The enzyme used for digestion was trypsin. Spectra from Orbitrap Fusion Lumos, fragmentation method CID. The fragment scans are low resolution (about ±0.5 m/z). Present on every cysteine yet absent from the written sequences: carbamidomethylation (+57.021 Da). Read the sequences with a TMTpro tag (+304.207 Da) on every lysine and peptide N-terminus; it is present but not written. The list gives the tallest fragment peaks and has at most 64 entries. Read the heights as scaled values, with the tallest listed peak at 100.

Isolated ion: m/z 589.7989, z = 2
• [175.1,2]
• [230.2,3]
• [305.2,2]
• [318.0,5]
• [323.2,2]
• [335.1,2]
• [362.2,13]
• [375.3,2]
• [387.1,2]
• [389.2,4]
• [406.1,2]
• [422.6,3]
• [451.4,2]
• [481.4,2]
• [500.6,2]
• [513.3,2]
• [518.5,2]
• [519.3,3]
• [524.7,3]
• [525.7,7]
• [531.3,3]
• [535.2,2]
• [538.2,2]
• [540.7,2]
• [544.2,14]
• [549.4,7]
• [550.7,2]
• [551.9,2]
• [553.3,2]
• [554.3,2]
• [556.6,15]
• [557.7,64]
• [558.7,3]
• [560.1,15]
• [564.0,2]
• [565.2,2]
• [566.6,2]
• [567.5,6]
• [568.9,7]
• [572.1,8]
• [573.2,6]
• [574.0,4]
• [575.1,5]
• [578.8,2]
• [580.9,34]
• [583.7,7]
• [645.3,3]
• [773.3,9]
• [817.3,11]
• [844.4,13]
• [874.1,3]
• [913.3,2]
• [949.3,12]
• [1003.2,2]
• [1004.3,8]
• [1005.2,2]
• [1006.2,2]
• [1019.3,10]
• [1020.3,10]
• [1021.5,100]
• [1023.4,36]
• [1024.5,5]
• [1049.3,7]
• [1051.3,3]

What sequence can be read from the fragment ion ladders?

The neutral mass is 1177.583 Da for the 2+ precursor at m/z 589.7989.

y series from the C-terminal end, starting value H2O + H+ (19.018):
y1 175.1: +156.1 = R
y2 335.1: +160.0 = C(+57.02)
y3 406.1: +71.0 = A
y 817.3: +411.2 = a gap (residues unknown)
Remainder from the last y ion to MH+: 361.3 = G with the terminal +304.21

b series (read from the N-terminus; start 1.007, a proton):
b1 362.2: +361.2 = G with the terminal +304.21
b 645.3: +283.1 = a gap that fits P + W (order open)
b 773.3: +128.0 = Q
b 844.4: +71.1 = A
b 1004.3: +159.9 = C(+57.02)
From the end of the b ladder to the whole peptide (MH+, less water): 156.3 = R

What the steps support is G{283.1}QACR; they leave the rest open.

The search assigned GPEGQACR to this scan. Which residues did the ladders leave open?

The gap of 283.1 is PEG, calculated 283.117.
Peptide mass: 1177.583 Da (calculated).

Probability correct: 95%
Peak labels: 175.1 = y1 | 318.0 = y2-NH3 | 335.1 = y2 | 362.2 = b1 | 389.2 = y3-NH3 | 406.1 = y3 | 580.9 = prec-H2O 2+ | 645.3 = b4 | 773.3 = b5 | 817.3 = y7 | 844.4 = b6 | 1004.3 = b7 | 1005.2 = b7 isotope